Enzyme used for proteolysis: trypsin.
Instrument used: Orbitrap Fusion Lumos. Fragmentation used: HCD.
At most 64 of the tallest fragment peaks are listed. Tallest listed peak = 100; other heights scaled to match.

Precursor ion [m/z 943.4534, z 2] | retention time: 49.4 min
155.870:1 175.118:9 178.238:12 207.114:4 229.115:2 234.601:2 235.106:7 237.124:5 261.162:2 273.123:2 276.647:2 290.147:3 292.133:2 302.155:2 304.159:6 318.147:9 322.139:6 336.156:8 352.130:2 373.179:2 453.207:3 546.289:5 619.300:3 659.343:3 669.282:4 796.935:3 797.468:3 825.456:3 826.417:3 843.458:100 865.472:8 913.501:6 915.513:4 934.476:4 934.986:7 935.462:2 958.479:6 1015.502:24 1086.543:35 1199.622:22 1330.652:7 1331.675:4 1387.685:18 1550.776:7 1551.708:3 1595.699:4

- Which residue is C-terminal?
  Arginine (R)

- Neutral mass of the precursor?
  1884.892 Da, obtained as 2 × (m/z − 1.00728).

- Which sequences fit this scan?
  {"YATYGMLAGDPSILEER": "99%"}

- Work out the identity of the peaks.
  {"175.118": "y1", "207.114": "a2", "235.106": "b2", "302.155": "internal-GML", "304.159": "y2", "318.147": "b3-H2O", "322.139": "internal-TYG", "336.156": "b3", "352.130": "internal-YGM", "546.289": "y4", "669.282": "b6-H2O", "825.456": "y7-H2O", "826.417": "y15++", "843.458": "y7", "958.479": "y8", "1015.502": "y9", "1086.543": "y10", "1199.622": "y11", "1330.652": "y12", "1387.685": "y13", "1550.776": "y14"}